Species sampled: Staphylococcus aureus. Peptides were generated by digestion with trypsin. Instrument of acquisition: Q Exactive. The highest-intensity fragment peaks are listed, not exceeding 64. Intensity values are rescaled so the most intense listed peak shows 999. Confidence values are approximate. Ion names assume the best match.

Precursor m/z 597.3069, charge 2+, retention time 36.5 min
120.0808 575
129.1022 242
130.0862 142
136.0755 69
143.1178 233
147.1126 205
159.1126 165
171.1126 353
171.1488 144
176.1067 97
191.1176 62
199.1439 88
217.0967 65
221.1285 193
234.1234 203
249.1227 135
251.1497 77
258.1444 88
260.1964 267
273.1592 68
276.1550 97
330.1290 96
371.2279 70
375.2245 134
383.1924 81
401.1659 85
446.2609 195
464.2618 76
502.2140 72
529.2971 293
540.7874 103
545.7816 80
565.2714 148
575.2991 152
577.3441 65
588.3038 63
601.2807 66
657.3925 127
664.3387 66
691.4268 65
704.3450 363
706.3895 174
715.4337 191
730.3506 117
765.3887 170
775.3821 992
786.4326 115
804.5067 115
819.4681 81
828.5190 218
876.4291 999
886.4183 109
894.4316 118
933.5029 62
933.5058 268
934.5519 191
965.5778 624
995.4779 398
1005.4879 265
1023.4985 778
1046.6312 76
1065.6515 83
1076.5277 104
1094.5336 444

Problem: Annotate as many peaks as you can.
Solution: 147.11 [y1 +K]; 276.16 [y2 +E]; 375.22 [y3 +V]; 446.26 [y4 +A]; 575.30 [y5 +E]; 704.35 [y6 +E]; 775.38 [y7 +A]; 876.43 [y8 +T]; 1023.50 [y9 +F]; 1094.53 [y10 +A]; 171.11 [b2 +VA]; 129.10 [y1-H2O]; 130.09 [y1-NH3]; 258.14 [y2-H2O]; 1005.49 [y9-H2O]; 1076.53 [y10-H2O]; 143.12 [a2]; 588.30 [p-H2O²⁺]; 221.13 [int. FT-CO]; 249.12 [int. FT]; 330.13 [int. AEE]; 401.17 [int. AEEA]; 120.08 [imm(F)]

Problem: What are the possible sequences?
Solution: VAFTAEEAVEK (prob. 99%)

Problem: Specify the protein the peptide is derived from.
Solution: Succinate--CoA ligase [ADP-forming] subunit beta (sucC, P66871), residues 24 to 34.